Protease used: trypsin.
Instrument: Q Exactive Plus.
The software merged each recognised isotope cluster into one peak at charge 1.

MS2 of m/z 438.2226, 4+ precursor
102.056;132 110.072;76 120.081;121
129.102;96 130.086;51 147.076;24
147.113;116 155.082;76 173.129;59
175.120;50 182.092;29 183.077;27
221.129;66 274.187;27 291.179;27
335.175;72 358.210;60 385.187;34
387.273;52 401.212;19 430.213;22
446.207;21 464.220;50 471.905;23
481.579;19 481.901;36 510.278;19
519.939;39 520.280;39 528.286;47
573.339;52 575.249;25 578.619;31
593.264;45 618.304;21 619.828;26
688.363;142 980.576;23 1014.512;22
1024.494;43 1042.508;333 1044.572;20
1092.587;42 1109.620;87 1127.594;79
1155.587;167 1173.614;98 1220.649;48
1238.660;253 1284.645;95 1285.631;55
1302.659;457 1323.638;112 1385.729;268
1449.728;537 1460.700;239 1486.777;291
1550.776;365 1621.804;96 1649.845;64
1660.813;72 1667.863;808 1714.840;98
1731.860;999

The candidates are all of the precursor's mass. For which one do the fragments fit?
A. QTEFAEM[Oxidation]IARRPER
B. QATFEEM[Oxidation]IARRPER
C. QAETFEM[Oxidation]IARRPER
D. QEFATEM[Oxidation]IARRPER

B = QATFEEM[Oxidation]IARRPER. Count of matched b and y ions: 5 for A, 8 for B, 6 for C and 5 for D.

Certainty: 0.99
Fragment ions:
y1	175.12
y3	401.21
y8	1044.57
y9	1173.61
y10	1302.66
y11	1449.73
y12	1550.78
y13	1621.80
y8-CH4SO	980.58
y9-CH4SO	1109.62
y10-CH4SO	1238.66
y10-H2O	1284.65
y10-NH3	1285.63
y11-CH4SO	1385.73
y12-CH4SO	1486.78
b2-H2O	182.09
b2-NH3	183.08
b4-H2O	430.21
imm E	102.06
imm F	120.08